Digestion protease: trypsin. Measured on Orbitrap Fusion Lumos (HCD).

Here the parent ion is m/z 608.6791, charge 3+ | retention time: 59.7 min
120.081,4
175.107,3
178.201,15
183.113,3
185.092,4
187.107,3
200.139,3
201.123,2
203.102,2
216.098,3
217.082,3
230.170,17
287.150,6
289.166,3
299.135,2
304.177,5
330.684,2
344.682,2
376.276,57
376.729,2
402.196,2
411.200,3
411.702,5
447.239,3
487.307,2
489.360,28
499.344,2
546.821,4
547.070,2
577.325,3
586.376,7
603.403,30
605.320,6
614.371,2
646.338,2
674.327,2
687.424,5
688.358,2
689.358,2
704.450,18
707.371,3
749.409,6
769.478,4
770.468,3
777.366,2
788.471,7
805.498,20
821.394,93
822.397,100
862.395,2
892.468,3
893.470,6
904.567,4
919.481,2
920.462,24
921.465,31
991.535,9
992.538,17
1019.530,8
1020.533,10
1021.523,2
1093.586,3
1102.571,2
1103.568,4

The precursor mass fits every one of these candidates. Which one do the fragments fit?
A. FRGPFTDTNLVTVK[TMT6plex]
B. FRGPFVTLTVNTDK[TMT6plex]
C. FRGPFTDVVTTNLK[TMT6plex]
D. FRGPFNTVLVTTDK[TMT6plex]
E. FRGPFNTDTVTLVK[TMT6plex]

C fits best. Counting the matched b and y ions gives 5 for A, 3 for B, 12 for C, 4 for D and 3 for E.

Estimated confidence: 99%
Assigned peaks: b(7) = 821.394, y(1) = 376.276, y(3) = 603.403, y(2) = 489.360, b(8) = 920.462, y(5) = 805.498, y(4) = 704.450, tag ion = 230.170, a(9) = 991.535, b(9) = 1019.530, y(3)-17 = 586.376, y(5)-17 = 788.471, b(5) = 605.320, b(2)-17 = 287.150, y(4)-17 = 687.424, b(2) = 304.177, imm. F = 120.081, internal TT-18 = 185.092, y(6) = 904.567, a(5) = 577.325, a(8) = 892.468, internal VT-18 = 183.113, internal TT-28 = 175.107, internal TD = 217.082, b(7)^2+ = 411.200, internal TN = 216.098, internal VT = 201.123, b(7)-18^2+ = 402.196, b(10)-18 = 1102.571, internal TT = 203.102, b(6)-18^2+ = 344.682, b(6)-18 = 688.358